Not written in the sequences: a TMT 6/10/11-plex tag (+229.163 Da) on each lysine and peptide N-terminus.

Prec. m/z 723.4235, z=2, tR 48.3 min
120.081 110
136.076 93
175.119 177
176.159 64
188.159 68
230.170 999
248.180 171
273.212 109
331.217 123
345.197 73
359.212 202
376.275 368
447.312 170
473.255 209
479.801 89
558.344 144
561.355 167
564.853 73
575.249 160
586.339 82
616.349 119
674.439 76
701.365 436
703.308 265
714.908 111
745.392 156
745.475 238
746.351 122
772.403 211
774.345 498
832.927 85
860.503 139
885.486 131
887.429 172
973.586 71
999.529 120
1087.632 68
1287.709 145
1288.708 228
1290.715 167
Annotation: y1 +K (376.275), y2 +A (447.312), y3 +N (561.355), y4 +L (674.439), y5 +A (745.475), y6 +D (860.503), y7 +I (973.586), y8 +N (1087.632), b1 +E (359.212), b2 +N (473.255), b3 +I (586.339), b4 +D (701.365), b5 +A (772.403), b6 +L (885.486), b7 +N (999.529), a1 (331.217), a3 (558.344), parent-NH3(2+) (714.908), cleaved tag (230.170)
Interpretation: ENIDALNAK (prob. 99%)
Matched intensity: 56% | From protein: Raf homolog serine/threonine-protein kinase Raf (Raf, P11346) | Residues: 33-41 | Observed mass: 1444.832 Da | Residues the ladder does not order: none

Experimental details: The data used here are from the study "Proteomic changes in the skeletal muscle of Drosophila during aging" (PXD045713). Source species: Drosophila melanogaster. The sample: run type: fraction series; strain: w1118; material: thorax (skeletal muscle), male; mixed conditions: age 1 week and 8 weeks; fraction: 10. The protein sample was treated with trypsin for digestion. Fragment spectra were generated by HCD and measured on Orbitrap Fusion.